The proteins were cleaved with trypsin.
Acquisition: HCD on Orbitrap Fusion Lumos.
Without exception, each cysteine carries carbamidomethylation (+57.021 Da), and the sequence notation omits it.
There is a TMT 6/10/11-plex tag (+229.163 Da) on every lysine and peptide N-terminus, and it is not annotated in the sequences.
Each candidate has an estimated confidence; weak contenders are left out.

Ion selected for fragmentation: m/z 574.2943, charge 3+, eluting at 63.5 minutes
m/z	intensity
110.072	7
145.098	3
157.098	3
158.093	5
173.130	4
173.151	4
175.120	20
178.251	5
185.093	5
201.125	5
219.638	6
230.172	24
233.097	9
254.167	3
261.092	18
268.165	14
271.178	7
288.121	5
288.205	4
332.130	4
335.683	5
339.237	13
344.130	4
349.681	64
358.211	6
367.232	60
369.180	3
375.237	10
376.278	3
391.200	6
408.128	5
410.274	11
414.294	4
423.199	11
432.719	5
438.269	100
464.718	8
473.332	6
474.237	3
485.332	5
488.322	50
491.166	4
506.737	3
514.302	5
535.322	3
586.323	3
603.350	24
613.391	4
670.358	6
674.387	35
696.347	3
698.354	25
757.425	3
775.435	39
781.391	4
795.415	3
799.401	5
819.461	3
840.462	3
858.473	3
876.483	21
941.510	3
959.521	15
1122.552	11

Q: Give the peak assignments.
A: 175.120 is y1; 288.205 is y2; 375.237 is y3; 488.322 is y4; 603.350 is y5; 674.387 is y6; 775.435 is y7; 876.483 is y8; 367.232 is b1; 438.269 is b2; 219.638 is b2(2+); 535.322 is b3; 268.165 is b3(2+); 698.354 is b4; 349.681 is b4(2+); 423.199 is b5(2+); 158.093 is y1-17; 271.178 is y2-17; 358.211 is y3-17; 586.323 is y5-17; 757.425 is y7-18; 858.473 is y8-18; 959.521 is y9-64; 1122.552 is y10-64; 781.391 is b5-64; 464.718 is b6-18(2+); 339.237 is a1; 410.274 is a2; 670.358 is a4; 173.130 is internal-LS-28; 201.125 is internal-LS; 233.097 is internal-PM[Dioxidation]-28; 261.092 is internal-PM[Dioxidation]; 288.121 is internal-TAD; 332.130 is internal-APM[Dioxidation]; 408.128 is internal-PM[Dioxidation]M[Oxidation]; 110.072 is imm H; 230.172 is tag ion

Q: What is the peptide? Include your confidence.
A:
1. HAPM[Dioxidation]M[Oxidation]TTADLSLR [highly likely, 90%]

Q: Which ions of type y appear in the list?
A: y1, y2, y3, y4, y5, y6, y7 and y8.